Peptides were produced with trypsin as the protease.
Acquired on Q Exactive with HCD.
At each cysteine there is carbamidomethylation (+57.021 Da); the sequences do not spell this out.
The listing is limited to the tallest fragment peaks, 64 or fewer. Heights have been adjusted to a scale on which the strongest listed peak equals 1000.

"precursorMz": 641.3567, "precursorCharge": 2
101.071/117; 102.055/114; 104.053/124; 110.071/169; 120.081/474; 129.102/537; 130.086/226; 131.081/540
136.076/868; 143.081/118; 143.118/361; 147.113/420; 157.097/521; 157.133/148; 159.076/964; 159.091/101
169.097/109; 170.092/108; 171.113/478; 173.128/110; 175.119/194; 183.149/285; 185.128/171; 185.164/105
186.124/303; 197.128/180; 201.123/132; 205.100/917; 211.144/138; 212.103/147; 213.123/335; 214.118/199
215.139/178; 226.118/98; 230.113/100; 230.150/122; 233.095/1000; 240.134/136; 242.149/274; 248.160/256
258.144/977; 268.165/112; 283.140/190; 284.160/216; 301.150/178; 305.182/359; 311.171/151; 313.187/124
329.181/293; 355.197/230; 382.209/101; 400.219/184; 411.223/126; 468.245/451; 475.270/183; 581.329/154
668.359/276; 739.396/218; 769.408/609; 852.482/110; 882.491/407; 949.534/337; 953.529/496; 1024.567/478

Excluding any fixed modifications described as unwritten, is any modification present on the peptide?
Negative.

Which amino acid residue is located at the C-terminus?
K (lysine).

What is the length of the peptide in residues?
It has 13 residues.

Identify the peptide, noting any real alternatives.
SAVAALTSLYGTK
How sure: very strong

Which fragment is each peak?
  147.11 y1
  248.16 y2
  305.18 y3
  468.25 y4
  581.33 y5
  668.36 y6
  769.41 y7
  882.49 y8
  953.53 y9
  1024.57 y10
  159.08 b2
  258.14 b3
  329.18 b4
  400.22 b5
  129.10 y1-H2O
  130.09 y1-NH3
  240.13 b3-H2O
  311.17 b4-H2O
  382.21 b5-H2O
  131.08 a2
  230.15 a3
  143.08 AA internal
  143.12 AV-CO internal
  157.13 AL-CO internal
  171.11 AV internal
  173.13 SL-CO internal
  185.13 AL internal
  197.13 LT-H2O internal
  201.12 SL internal
  215.14 LT internal
  242.15 AVA internal
  313.19 AVAA internal
  136.08 Y immonium